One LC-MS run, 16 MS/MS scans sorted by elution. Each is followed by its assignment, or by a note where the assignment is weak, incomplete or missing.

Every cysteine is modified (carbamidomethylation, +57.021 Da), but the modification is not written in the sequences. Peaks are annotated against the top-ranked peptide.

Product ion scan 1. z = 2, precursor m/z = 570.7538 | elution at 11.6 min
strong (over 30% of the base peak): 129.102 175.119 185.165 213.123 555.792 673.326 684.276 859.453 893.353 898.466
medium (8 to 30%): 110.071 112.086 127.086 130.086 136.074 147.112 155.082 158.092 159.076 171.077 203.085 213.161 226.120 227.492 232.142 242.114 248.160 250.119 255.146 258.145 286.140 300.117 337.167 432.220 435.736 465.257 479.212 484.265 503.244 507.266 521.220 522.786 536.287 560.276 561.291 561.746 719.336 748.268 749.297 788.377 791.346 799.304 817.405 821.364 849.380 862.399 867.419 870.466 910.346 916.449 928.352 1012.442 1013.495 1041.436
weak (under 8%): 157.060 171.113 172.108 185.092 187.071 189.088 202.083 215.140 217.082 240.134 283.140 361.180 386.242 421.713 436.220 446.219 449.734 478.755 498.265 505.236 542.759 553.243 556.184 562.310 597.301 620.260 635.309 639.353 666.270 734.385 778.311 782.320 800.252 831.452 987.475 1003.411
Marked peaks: y1 (147.112), y2 (248.160), y6 (684.276), y7 (799.304), y8 (928.352), y9 (1041.436), y9^2 (521.220), b2 (213.161), b7 (778.311), b8 (893.353), y1-18 (129.102), y1-17 (130.086), y6-18 (666.270), y8-18 (910.346), a2 (185.165), parent-18^2 (561.746)
Candidate peptides:
#1 VLEDPSDDTK with a sodium ion in place of a proton (+21.982 Da) (unlocalised) (90%)

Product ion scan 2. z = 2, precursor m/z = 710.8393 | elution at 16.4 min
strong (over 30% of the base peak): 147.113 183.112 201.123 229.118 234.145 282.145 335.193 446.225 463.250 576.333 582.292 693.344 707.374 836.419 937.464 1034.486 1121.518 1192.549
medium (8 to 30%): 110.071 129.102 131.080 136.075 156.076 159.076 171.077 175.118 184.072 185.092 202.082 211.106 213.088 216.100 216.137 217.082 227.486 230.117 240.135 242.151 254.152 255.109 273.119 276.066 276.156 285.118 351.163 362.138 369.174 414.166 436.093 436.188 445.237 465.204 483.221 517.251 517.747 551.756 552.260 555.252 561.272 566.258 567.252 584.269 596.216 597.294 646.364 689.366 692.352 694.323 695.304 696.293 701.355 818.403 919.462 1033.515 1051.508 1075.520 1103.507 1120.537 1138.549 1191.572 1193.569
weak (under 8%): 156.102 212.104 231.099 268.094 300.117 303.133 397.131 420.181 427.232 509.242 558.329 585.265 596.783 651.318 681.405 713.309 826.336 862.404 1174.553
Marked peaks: no assignments
Candidate peptides: no peptide assigned

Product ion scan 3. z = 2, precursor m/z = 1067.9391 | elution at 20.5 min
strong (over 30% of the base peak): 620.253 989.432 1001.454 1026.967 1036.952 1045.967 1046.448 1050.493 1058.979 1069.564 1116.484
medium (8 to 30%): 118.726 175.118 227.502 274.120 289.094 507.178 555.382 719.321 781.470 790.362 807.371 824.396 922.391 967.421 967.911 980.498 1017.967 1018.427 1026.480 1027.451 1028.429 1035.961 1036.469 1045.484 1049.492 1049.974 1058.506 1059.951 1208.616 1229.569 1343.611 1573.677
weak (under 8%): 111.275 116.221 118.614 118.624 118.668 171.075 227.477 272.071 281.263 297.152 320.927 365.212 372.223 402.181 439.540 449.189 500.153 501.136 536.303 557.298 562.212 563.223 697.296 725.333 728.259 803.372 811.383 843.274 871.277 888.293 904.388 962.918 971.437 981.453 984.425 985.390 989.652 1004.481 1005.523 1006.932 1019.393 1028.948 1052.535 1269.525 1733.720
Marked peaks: y1 (175.118), y3 (449.189), y5 (620.253), y6 (719.321), y7 (790.362), y8 (904.388), y9 (1001.454), y10 (1116.484), y11 (1229.569), y12 (1343.611), y14 (1573.677), y15 (1733.720), b2 (274.120), b3 (402.181), b4 (562.212), b8 (1019.393), y9-17 (984.425), y16-18^2 (922.391), b7-18 (888.293)
Candidate peptides:
#1 LCQCN(deam)DNIDPNAVGNCNR (95%)
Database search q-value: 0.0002
Protein: Laminin subunit gamma-1 (LAMC1, F1MD77)
Location: 826-843
Order not shown by the fragments: L1-C2, N5-D6, G14-N15, C16-N17

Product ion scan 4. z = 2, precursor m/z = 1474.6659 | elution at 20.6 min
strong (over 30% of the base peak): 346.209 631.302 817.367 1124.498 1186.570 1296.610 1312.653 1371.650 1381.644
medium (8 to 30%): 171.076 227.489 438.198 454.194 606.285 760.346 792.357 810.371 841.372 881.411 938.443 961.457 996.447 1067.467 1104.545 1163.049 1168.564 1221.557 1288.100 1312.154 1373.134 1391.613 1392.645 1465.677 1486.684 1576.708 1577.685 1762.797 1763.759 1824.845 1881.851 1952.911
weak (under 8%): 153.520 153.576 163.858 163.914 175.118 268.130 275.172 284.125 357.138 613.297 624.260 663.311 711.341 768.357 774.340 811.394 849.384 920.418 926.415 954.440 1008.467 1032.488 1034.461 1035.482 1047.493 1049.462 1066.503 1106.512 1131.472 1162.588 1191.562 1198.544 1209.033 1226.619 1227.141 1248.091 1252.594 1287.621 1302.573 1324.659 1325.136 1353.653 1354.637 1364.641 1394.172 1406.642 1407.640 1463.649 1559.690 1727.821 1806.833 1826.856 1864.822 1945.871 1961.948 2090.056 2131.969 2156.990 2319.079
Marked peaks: y3 (275.172), y4 (346.209), y7 (631.302), y8 (760.346), y9 (817.367), y13 (1186.570), y15 (1371.650), y16 (1486.684), y20 (1824.845), y21 (1881.851), y22 (1952.911), y24 (2156.990), y26^2 (1163.049), y27^2 (1191.562), y28^2 (1248.091), y29^2 (1296.610), y30^2 (1325.136), y31^2 (1381.644), b4 (357.138), b5 (454.194), b7 (624.260), b9 (792.357), b10 (849.384), b11 (996.447), b12 (1067.467), b13 (1124.498), b14 (1221.557), b16 (1391.613), b18 (1577.685), b20 (1762.797), b24 (2131.969), b24^2 (1066.503), y7-18 (613.297), y13-18 (1168.564), y15-18 (1353.653), y15-17 (1354.637), y20-18 (1806.833), y21-17 (1864.822), y29-18^2 (1287.621), y29-17^2 (1288.100), y31-17^2 (1373.134), b9-18 (774.340), b12-18 (1049.462), b13-18 (1106.512), b18-18 (1559.690), parent-18^2 (1465.677), internal P(ox)G (171.076), internal P(ox)GP (268.130), internal P(ox)GPP(ox)G (438.198)
Candidate peptides:
#1 GEP(ox)GPP(ox)GPAGFAGPP(ox)GADGQP(ox)GAKGEP(ox)GDAGAK (65%)

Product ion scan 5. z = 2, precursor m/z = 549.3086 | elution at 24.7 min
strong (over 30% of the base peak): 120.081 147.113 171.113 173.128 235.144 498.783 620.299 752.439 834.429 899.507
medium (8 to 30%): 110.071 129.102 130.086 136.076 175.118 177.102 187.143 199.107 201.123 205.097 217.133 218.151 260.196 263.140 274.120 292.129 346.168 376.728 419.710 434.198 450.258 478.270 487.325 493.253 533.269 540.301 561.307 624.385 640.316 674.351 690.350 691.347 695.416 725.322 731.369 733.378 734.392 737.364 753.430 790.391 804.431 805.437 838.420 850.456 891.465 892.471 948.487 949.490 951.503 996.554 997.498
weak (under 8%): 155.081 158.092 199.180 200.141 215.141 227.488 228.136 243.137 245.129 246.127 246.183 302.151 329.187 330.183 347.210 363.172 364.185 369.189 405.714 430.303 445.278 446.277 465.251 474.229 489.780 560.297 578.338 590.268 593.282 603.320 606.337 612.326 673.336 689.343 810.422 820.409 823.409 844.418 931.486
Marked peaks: y1 (147.113), y2 (260.196), y4 (430.303), y5 (487.325), y6 (624.385), y7 (695.416), y8 (752.439), y8^2 (376.728), y9 (899.507), y9^2 (450.258), y10 (996.554), y10^2 (498.783), b2 (199.107), b5 (474.229), b8 (725.322), b8^2 (363.172), b9 (838.420), b9^2 (419.710), b10 (951.503), y1-18 (129.102), y1-17 (130.086), b6-18 (593.282), b9-18 (820.409), a2 (171.113), a9 (810.422), parent-18^2 (540.301), internal FG-28 (177.102), internal FG (205.097), internal PF-28 (217.133), internal PF (245.129), internal PFG (302.151), immonium H (110.071), immonium F (120.081)
Candidate peptides:
#1 TPFGAHGGLLK (75%)

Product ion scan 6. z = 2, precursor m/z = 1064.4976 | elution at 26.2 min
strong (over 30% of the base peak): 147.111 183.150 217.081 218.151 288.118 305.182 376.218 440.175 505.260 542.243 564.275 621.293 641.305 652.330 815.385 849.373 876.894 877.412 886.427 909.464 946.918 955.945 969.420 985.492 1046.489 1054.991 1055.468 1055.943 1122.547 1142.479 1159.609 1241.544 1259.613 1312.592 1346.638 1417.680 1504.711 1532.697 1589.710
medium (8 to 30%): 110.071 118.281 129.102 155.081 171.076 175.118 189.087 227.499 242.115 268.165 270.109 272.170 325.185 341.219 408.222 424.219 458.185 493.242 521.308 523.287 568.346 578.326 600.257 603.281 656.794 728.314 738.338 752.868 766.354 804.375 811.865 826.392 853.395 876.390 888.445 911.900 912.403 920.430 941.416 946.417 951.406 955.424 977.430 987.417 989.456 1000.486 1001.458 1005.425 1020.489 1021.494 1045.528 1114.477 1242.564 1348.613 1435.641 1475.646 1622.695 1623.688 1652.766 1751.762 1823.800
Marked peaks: y1 (147.111), y2 (218.151), y3 (305.182), y4 (376.218), y5 (505.260), y6 (652.330), y7 (815.385), y8 (886.427), y9 (985.492), y10 (1122.547), y11 (1259.613), y12 (1346.638), y13 (1417.680), y14 (1504.711), y14^2 (752.868), y15^2 (826.392), y17^2 (920.430), y18^2 (955.945), y19^2 (1020.489), b2 (217.081), b3 (288.118), b10 (1005.425), b11 (1142.479), b12 (1241.544), b12^2 (621.293), b13 (1312.592), b13^2 (656.794), b14 (1475.646), b14^2 (738.338), b15 (1622.695), b15^2 (811.865), b16 (1751.762), b16^2 (876.390), b17^2 (911.900), b18^2 (955.424), y1-18 (129.102), b3-18 (270.109), b5-18 (458.185), b10-18 (987.417), b18-18^2 (946.417), a2 (189.087), a10 (977.430), parent-18^2 (1054.991), parent-17^2 (1055.468), immonium H (110.071), b16^2 M+1 (876.894), b17^2 M+1 (912.403), b18-18^2 M+1 (946.918), b15 M+1 (1623.688)
Candidate peptides:
#1 SEASTFSASHHVAYFEASAK as its M+1 isotope (99%)
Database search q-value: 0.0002
Protein: RAS related (RRAS, Q2TBH2)
Location: 155-174
Order not shown by the fragments: S4-T5

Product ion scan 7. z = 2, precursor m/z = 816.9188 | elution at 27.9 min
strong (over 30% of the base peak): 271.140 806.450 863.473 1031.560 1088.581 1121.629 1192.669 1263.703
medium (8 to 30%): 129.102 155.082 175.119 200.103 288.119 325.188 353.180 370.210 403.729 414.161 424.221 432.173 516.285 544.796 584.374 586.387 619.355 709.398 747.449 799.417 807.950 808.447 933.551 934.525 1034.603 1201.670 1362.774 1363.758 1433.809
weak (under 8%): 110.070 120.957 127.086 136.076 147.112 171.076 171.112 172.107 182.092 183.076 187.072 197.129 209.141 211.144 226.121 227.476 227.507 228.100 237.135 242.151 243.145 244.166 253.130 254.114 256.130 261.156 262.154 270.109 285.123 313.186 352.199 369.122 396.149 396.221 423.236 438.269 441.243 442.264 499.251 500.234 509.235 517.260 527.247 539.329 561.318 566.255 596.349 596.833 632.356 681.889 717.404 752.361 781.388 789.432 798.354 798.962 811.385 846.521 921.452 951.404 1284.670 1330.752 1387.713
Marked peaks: y1 (175.119), y5 (539.329), y6 (596.349), y7 (709.398), y8 (806.450), y9 (863.473), y11 (1031.560), y11^2 (516.285), y12 (1088.581), y12^2 (544.796), y13 (1201.670), b5 (432.173), y8-17 (789.432), b3-18 (228.100), b5-18 (414.161), b6-18 (527.247), b9-18 (752.361), internal TGE-18 (270.109), internal TGE (288.119)
Candidate peptides:
#1 GSTGEIGPAGPP(ox)GPPGLR (90%)
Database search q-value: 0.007
Protein: Collagen alpha-2(I) chain (COL1A2, P02465)
Location: 380-397
Order not shown by the fragments: G1-E5, P8-A9, P14-L17

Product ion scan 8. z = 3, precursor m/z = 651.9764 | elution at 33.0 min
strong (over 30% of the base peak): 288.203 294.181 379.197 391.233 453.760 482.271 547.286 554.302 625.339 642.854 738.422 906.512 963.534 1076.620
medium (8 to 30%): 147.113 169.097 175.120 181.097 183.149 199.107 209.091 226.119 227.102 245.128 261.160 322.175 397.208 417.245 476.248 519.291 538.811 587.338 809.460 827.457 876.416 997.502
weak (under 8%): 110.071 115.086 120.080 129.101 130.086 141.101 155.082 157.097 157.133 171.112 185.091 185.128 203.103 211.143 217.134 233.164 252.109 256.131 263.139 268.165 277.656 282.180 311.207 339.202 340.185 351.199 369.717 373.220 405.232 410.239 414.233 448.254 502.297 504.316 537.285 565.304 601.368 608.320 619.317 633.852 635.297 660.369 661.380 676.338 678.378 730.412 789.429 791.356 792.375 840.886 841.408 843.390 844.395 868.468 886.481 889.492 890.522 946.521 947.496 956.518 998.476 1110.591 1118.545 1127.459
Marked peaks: y1 (175.120), y4 (502.297), y5 (601.368), y6 (730.412), y7 (827.457), y7^2 (414.233), y8 (956.518), y13^2 (791.356), y14^2 (840.886), y15^2 (876.416), b2 (203.103), b10 (1127.459), y7-18 (809.460), y7-18^2 (405.232), b2-18 (185.091), b3-18 (256.131), b8-18 (843.390), b8-17 (844.395)
Candidate peptides:
#1 TTAVCQVTDEPEVVVER plus a sodium ion in place of a proton (+21.982 Da), site not determined (40%)

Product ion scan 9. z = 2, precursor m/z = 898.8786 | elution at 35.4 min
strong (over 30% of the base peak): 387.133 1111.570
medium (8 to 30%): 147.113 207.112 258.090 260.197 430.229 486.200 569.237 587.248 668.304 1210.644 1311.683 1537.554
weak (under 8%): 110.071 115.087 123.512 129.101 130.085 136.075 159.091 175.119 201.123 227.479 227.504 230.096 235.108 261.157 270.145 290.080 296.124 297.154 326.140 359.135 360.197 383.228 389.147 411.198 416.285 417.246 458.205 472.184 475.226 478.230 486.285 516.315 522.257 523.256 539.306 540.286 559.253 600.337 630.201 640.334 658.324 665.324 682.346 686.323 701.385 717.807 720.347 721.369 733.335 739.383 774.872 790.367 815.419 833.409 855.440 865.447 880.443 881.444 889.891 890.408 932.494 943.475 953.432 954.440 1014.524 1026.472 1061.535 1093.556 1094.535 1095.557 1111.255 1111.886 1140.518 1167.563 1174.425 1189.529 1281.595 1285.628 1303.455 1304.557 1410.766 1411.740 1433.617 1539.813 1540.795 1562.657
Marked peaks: y1 (147.113), y2 (260.197), y9 (1026.472), y10 (1189.529), y11 (1304.557), y12 (1433.617), y13 (1562.657), b2 (235.108), b13 (1537.554), y1-18 (129.101), y1-17 (130.085), a2 (207.112), immonium Y (136.075)
Candidate peptides:
#1 AYEEDYGSNLEEDIK + a sodium ion in place of a proton (+21.982 Da) (site open) (40%)

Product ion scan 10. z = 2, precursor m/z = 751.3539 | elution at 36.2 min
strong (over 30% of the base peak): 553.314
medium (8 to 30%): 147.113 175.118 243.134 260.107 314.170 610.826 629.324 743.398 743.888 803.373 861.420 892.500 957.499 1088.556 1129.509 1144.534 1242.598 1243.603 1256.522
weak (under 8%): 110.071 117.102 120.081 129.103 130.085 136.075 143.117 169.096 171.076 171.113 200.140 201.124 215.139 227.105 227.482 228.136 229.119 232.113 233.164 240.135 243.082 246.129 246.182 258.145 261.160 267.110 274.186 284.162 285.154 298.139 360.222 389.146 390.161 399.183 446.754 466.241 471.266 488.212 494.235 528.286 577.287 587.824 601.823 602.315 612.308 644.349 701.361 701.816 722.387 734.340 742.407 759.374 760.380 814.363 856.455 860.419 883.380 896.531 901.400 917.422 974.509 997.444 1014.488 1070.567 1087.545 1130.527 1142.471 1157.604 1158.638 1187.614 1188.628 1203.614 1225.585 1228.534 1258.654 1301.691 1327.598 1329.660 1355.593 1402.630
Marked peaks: no assignments
Candidate peptides: no reliable match

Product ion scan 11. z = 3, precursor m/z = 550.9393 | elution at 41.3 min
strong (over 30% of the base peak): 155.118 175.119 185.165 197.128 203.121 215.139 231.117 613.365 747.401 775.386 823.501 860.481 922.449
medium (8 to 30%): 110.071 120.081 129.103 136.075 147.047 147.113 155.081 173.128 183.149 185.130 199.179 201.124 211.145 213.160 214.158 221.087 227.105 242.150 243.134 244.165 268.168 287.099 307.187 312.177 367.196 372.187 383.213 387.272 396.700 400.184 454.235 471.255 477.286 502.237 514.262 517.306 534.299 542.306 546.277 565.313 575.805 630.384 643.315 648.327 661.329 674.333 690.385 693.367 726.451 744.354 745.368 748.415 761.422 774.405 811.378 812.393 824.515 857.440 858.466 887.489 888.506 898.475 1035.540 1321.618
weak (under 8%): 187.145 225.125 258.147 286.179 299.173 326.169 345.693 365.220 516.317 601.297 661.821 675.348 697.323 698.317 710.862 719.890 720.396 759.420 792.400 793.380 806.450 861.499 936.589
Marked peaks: y1 (175.119), y2 (312.177), y3 (383.213), y4 (546.277), y5 (674.333), y6 (775.386), y7 (922.449), y8 (1035.540), y11 (1321.618), y11^2 (661.329), y12^2 (710.862), b2 (231.117), b5 (502.237), a2 (203.121), internal N(deam)GN (287.099), internal N(deam)GNL (400.184), immonium H (110.071), immonium F (120.081), immonium Y (136.075)
Candidate peptides:
#1 VMVN(deam)GNLFTQYAHR (90%)
#2 VMVNGN(deam)LFTQYAHR (5%)
Too few site-determining ions to place the modification firmly.
Protein: Galectin-9 (LGALS9, Q3MHZ8)
Location: 112-125
Order not shown by the fragments: V1-M2, N4-G5

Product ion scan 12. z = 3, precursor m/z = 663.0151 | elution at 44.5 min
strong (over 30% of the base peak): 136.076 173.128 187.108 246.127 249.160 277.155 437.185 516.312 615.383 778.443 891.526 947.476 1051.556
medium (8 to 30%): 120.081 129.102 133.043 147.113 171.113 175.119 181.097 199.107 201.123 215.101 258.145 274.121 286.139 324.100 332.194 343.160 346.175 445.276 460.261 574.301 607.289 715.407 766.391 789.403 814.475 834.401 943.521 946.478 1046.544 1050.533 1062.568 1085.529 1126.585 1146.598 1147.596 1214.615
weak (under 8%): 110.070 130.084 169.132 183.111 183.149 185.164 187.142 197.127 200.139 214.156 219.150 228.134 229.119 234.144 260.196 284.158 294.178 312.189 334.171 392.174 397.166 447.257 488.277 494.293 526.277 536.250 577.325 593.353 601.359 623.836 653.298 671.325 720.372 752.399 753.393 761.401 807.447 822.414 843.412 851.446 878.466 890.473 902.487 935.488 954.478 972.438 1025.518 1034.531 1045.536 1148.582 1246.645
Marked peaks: no assignments
Candidate peptides: unknown

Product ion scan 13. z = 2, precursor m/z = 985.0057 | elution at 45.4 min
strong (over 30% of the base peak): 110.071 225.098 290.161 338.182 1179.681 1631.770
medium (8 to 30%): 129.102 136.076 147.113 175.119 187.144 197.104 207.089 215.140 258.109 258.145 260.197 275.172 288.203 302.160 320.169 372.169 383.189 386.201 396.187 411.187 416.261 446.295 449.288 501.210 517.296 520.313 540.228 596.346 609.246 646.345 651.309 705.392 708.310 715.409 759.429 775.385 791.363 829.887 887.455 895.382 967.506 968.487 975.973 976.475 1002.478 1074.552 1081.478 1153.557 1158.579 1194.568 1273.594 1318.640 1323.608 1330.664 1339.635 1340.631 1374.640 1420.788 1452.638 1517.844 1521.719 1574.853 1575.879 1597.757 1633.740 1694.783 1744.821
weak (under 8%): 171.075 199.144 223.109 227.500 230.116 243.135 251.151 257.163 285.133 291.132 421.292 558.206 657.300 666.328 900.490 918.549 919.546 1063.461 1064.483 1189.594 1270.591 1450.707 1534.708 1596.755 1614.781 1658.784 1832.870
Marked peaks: y1 (147.113), y2 (275.172), y4 (517.296), y5 (646.345), y1-18 (129.102), y2-18 (257.163), y2-17 (258.145), y3-18 (386.201)
Candidate peptides:
#1 EDLRLPEGDLGKEIEQK (25%)
#2 QESYDQAEVIVANPYLK as its M+2 isotope (25%)
The fragments do not clearly separate these candidates.

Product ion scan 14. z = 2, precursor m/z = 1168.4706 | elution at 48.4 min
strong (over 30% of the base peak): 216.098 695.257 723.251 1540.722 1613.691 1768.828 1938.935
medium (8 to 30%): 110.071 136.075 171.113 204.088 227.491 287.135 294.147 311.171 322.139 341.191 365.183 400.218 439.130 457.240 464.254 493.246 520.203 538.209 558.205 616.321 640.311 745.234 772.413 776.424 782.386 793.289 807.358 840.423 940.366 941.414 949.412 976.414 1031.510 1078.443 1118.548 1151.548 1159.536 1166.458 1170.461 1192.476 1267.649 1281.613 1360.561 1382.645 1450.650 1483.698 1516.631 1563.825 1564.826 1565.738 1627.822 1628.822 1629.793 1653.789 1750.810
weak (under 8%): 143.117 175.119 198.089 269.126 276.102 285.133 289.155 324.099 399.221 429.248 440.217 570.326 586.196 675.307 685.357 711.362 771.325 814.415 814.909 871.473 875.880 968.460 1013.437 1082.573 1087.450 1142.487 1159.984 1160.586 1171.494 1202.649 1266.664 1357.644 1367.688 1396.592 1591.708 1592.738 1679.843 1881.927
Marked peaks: y6 (793.289), y7 (940.366), y9 (1166.458), y11 (1360.561), y13 (1516.631), y14 (1613.691), y14^2 (807.358), y15^2 (875.880), y16^2 (949.412), b2 (324.099), b3 (439.130), b4 (586.196), b5 (723.251), b8 (976.414), b10 (1170.461), b12 (1396.592), a4 (558.205), a5 (695.257), a10 (1142.487), internal PGVG (311.171), immonium H (110.071), immonium Y (136.075)
Candidate peptides:
#1 YCDFHPGVGHPEFPFSEEY and a sodium ion in place of a proton (+21.982 Da), position not fixed by the fragments (90%)

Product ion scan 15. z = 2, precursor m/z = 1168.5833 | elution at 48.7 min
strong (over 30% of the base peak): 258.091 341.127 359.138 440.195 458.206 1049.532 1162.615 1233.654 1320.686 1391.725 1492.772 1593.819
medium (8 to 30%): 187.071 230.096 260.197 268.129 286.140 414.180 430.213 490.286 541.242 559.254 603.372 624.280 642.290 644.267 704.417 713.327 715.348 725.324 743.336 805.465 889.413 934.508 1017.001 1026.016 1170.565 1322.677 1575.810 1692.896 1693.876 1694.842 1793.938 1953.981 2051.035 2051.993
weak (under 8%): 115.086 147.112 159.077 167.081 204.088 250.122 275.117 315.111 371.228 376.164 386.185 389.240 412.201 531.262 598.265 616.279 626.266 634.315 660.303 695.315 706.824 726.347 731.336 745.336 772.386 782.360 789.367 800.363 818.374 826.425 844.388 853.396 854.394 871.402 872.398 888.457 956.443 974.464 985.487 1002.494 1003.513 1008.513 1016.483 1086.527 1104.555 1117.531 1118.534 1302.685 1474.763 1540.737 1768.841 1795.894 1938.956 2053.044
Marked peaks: y1 (147.112), y2 (260.197), y3 (389.240), y4 (490.286), y5 (603.372), y6 (704.417), y7 (805.465), y8 (934.508), y9 (1049.532), y10 (1162.615), y11 (1233.654), y12 (1320.686), y13 (1391.725), y14 (1492.772), y15 (1593.819), y16 (1692.896), y17 (1793.938), y18 (1953.981), y19 (2051.035), y19^2 (1026.016), b2 (187.071), b3 (286.140), b6 (644.267), b7 (743.336), b8 (844.388), y3-18 (371.228), y12-18 (1302.685), y14-18 (1474.763), y15-18 (1575.810), y17-18^2 (888.457), y19-18^2 (1017.001), b3-18 (268.129), b6-18 (626.266), b7-18 (725.324), a2 (159.077), a6 (616.279), a7 (715.348), internal PC-28 (230.096), internal PC (258.091), internal PCT-18 (341.127), internal PCT (359.138), internal VPCT (458.206), internal PCTVT (559.254), internal PCTVTT (660.303)
Candidate peptides:
#1 GEVPCTVTTASALDETTLTELK (75%)

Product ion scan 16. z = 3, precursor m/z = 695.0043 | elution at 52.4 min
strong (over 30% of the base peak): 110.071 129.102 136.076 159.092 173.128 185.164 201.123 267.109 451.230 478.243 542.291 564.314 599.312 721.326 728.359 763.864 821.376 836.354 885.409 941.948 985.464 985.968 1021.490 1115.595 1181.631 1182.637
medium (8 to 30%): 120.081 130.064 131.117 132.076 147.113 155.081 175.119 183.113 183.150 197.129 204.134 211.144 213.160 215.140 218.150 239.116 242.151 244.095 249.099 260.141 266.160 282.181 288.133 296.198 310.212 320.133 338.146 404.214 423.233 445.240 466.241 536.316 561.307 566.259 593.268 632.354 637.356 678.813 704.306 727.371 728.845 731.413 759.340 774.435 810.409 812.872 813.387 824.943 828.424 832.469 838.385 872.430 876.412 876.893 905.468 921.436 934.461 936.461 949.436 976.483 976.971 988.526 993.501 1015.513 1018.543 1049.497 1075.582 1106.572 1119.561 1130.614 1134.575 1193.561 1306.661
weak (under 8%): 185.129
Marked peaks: no assignments
Candidate peptides: no reliable match

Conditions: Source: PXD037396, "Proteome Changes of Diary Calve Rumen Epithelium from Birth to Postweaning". The sample was obtained from Bos taurus. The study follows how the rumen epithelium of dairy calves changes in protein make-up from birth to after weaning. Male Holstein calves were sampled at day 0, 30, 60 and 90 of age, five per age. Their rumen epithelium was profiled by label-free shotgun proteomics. Sample details: strain: Holstein; material: rumen epithelium. Proteins were proteolysed with trypsin. The measurements used Q Exactive HF as the mass spectrometer and HCD for fragmentation.